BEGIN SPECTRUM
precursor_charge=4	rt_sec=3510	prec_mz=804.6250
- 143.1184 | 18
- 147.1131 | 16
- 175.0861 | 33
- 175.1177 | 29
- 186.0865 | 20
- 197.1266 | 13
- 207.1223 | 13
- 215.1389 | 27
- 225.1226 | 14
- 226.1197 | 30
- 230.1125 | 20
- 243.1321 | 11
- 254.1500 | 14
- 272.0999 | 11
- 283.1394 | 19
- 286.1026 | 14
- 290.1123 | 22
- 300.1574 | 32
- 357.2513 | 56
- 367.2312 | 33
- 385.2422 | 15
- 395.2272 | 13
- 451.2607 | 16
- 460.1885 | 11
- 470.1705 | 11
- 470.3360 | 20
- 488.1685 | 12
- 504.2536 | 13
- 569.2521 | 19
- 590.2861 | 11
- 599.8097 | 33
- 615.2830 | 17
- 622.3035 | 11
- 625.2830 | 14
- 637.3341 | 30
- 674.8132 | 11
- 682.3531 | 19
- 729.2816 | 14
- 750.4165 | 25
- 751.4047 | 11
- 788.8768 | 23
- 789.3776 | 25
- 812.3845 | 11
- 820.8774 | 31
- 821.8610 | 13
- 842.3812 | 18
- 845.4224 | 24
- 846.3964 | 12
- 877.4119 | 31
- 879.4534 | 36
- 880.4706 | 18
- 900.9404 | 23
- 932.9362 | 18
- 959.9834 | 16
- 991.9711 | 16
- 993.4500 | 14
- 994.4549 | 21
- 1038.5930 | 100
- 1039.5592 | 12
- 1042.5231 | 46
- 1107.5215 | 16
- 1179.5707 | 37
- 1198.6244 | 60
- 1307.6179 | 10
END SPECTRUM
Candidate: ESSW(+15.99)PQGFGQLTQLGM(+15.99)EQHYELGEYIR - toss-up
Measured neutral mass: 3214.471 Da
Explained peaks: y1 (175.1177); y3 (451.2607); y5 (637.3341); y6 (750.4165); y7 (879.4534); y8 (1042.5231); y9 (1179.5707); y9++ (590.2861); y10 (1307.6179); y13++ (820.8774); y14++ (877.4119); y16++ (991.9711); y15-NH3++ (932.9362); b3-H2O (286.1026); b4-H2O (488.1685); internal PQG (283.1394); internal PQGFGQ (615.2830)

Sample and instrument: The sample was taken from Homo sapiens. Ejaculate split; centrifugation separated seminal plasma and PBS-washed spermatozoa. SDS lysis, 1D-gel concentration, in-gel trypsin digestion. Nano-LC (Ultimate 3000) on a Q Exactive HF Orbitrap, label-free shotgun. The peptides come from proteins digested with trypsin. Which instrument? Q Exactive HF.